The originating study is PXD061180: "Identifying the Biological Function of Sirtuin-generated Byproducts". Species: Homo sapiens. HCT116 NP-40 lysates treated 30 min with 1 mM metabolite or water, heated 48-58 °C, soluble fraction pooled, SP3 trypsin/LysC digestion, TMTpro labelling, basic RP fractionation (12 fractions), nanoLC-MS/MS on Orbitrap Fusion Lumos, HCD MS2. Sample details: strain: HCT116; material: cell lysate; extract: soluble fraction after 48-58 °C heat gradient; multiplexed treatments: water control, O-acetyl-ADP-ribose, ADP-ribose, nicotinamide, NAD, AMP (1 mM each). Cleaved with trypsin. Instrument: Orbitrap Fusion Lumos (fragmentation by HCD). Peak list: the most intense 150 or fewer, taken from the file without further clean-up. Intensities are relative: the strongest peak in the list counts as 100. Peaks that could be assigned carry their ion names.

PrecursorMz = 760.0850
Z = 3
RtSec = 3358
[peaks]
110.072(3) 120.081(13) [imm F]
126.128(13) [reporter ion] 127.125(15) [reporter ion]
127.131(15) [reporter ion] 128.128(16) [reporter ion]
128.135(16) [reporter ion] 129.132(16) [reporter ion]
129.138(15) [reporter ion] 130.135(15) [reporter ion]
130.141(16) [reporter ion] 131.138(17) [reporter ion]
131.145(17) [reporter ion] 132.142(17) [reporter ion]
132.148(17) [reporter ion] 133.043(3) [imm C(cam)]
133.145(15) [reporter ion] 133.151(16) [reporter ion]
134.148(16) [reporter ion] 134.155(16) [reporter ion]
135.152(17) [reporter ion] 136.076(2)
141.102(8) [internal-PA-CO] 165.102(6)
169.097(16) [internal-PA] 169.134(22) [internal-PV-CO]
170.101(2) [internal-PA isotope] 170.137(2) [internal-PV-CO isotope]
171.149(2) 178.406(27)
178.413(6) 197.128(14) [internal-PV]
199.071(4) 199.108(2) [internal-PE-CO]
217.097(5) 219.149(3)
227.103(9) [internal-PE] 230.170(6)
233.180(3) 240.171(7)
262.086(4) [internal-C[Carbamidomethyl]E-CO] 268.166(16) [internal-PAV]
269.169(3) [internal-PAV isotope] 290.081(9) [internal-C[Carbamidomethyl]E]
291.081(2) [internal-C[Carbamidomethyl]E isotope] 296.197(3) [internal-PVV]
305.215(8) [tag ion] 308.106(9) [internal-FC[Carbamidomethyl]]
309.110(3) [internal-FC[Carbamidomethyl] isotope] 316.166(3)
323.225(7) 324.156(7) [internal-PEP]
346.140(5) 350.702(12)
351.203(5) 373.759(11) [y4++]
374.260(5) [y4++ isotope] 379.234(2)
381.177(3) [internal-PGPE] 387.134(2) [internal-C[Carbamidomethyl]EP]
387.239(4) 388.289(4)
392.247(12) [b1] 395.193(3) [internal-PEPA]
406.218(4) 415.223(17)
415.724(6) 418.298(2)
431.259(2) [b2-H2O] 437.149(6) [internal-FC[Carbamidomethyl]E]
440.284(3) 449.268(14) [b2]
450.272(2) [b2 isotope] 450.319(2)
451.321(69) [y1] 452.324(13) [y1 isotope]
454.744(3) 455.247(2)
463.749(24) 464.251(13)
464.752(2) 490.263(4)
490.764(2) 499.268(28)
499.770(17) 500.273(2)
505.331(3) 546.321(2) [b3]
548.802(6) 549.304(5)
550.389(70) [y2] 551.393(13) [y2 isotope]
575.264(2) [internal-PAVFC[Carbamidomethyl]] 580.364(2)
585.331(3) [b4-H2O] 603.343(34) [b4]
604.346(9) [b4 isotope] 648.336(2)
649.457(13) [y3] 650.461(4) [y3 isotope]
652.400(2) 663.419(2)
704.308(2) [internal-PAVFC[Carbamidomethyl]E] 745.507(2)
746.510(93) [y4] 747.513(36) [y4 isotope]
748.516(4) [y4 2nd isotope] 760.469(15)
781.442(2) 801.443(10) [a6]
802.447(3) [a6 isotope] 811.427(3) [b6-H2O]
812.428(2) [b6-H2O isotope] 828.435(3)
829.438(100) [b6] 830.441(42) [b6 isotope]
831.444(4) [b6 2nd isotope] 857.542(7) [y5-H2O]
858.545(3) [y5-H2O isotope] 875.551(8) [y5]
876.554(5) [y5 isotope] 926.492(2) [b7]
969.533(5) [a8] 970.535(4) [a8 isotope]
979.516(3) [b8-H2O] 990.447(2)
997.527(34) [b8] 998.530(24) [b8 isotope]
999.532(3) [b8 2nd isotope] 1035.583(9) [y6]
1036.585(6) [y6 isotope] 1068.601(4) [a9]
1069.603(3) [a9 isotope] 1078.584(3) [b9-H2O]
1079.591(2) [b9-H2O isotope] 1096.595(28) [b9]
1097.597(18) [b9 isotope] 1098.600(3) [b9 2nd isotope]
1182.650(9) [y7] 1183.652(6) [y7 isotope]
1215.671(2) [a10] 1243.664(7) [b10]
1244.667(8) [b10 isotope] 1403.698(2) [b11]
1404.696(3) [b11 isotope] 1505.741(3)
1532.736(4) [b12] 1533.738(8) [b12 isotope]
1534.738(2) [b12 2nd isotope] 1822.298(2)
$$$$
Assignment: [TMTpro]-SGPGPEPAVFC[Carbamidomethyl]EPVVK[TMTpro] (99%)
Chemical formula: C91[13C]14H166N20[15N]4O29S | Calculated mass: 2277.2324 Da | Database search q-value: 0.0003 | Protein: 2',5'-phosphodiesterase 12 (PDE12, Q6L8Q7) | Location: 109-124 | Taxon: Homo sapiens | Neutral mass: 2277.233 Da | Residues whose order the peaks leave open: P5-E6